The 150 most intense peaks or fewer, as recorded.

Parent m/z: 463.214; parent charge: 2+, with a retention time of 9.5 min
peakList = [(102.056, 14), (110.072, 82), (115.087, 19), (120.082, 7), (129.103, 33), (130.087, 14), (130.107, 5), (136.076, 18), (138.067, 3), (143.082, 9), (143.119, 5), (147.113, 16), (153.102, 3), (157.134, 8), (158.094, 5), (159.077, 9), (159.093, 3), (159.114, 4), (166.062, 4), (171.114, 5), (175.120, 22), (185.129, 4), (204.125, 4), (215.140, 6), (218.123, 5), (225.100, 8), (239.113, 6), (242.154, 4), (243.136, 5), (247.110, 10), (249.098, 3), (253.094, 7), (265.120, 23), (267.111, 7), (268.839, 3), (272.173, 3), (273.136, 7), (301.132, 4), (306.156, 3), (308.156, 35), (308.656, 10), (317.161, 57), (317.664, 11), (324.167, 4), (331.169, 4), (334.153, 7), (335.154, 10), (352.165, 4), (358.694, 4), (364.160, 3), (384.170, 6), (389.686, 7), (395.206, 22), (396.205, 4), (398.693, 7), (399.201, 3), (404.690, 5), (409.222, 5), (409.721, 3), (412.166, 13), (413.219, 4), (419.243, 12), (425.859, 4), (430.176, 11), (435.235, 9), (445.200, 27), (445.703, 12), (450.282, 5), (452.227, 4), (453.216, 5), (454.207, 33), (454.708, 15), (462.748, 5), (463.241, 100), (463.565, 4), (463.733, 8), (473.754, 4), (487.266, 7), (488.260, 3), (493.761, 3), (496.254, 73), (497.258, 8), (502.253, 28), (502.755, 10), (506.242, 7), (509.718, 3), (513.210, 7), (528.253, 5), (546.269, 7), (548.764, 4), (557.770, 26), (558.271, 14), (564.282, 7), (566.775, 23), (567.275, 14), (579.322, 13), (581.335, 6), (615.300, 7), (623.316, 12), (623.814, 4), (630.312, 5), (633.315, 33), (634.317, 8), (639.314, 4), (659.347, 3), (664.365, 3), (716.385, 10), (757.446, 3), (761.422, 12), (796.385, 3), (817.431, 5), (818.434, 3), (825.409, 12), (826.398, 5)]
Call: EYHTGYR
How sure: near certain
PTMs: none
Molecular formula: C41H56N12O13
Explained intensity: 42%
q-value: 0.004
From protein: Glycosyl transferase family 2 (C3Y92_01680, A0A4P6HLS6)
Location: 154-160
Precursor neutral mass: 924.413 Da
Residues whose order the peaks leave open: G5-Y6
Peaks accounted for:
175.120 → y1
395.206 → y3
496.254 → y4
633.315 → y5
317.161 → y5 2+
796.385 → y6
398.693 → y6 2+
430.176 → b3
158.094 → y1-NH3
615.300 → y5-H2O
308.156 → y5-H2O 2+
389.686 → y6-H2O 2+
412.166 → b3-H2O
513.210 → b4-H2O
102.056 → a1
265.120 → a2
454.207 → precursor-H2O 2+
159.077 → internal TG
273.136 → internal YH-CO
301.132 → internal YH
110.072 → Imm-H
136.076 → Imm-Y
308.656 → y5-H2O 2+ isotope
317.664 → y5 2+ isotope
454.708 → precursor-H2O 2+ isotope
497.258 → y4 isotope
634.317 → y5 isotope

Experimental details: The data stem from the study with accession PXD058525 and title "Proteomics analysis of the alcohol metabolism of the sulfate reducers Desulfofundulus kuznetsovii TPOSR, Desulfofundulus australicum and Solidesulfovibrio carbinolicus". Recorded for this sample: material: cells; genotype: wild type; treatment: electron donor: ethanol; dose: 20 mM; medium: sulfate basal medium with cobalt and vitamin B12; time: mid-exponential phase. The proteins were cleaved with trypsin. Note that the data were acquired on Orbitrap Exploris 480 with HCD fragmentation.